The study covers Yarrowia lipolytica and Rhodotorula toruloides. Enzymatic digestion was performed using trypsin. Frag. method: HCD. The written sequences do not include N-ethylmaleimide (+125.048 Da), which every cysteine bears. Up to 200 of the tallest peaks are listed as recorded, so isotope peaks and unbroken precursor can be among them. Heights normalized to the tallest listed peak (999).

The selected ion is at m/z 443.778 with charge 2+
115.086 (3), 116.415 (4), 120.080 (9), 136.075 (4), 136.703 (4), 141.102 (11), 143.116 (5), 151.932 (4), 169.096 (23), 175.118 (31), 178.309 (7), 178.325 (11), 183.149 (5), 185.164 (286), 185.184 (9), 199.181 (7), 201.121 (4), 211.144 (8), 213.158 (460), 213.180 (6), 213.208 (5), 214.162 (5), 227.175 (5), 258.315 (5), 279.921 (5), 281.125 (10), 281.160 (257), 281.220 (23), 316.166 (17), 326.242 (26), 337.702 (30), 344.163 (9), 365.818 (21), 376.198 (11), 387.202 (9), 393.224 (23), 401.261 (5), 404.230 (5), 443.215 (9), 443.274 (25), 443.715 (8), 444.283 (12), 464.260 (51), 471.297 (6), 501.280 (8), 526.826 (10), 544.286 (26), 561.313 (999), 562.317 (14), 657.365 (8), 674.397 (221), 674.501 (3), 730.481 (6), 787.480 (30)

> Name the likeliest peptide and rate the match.
* VLIPAFAR (secure)

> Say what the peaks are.
120.080 (imm. F); 141.102 (internal PA-CO); 169.096 (internal PA); 175.118 (y1); 183.149 (internal IP-CO); 185.164 (a2); 199.181 (internal LI-CO); 211.144 (internal IP); 213.158 (b2); 214.162 (b2 13C); 227.175 (internal LI); 281.160 (y5^2); 316.166 (internal PAF); 326.242 (b3); 337.702 (y6^2); 376.198 (y3-NH3); 387.202 (internal PAFA); 393.224 (y3); 464.260 (y4); 544.286 (y5-NH3); 561.313 (y5); 562.317 (y5 13C); 657.365 (y6-NH3); 674.397 (y6); 787.480 (y7)